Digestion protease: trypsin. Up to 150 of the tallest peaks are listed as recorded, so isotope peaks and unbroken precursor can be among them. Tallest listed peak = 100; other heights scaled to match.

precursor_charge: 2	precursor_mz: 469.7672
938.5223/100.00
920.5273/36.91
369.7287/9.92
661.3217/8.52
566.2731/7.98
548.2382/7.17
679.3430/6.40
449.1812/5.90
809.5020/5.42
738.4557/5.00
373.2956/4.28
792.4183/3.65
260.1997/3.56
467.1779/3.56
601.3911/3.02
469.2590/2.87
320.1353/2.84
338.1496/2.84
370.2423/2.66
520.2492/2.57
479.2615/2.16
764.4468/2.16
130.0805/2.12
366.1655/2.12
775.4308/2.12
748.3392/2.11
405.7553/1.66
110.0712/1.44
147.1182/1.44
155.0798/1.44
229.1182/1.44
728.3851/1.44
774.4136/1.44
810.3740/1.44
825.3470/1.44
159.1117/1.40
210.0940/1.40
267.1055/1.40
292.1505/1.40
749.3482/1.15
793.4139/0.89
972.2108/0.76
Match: EAHEVILK
Estimated confidence: 99%
Mods: none
Monoisotopic mass: 937.5233 Da
Bonds covered: 7 of 7
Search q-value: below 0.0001
Precursor neutral mass: 937.520 Da
Order taken from the database: none
Assignments: 147.1182 y1, 260.1997 y2, 373.2956 y3, 601.3911 y5, 738.4557 y6, 369.7287 y6++, 809.5020 y7, 338.1496 b3, 467.1779 b4, 566.2731 b5, 679.3430 b6, 792.4183 b7, 320.1353 b3-H2O, 449.1812 b4-H2O, 548.2382 b5-H2O, 661.3217 b6-H2O, 774.4136 b7-H2O, 764.4468 a7, 479.2615 int. HEVI, 110.0712 H immonium, 793.4139 b7 isotope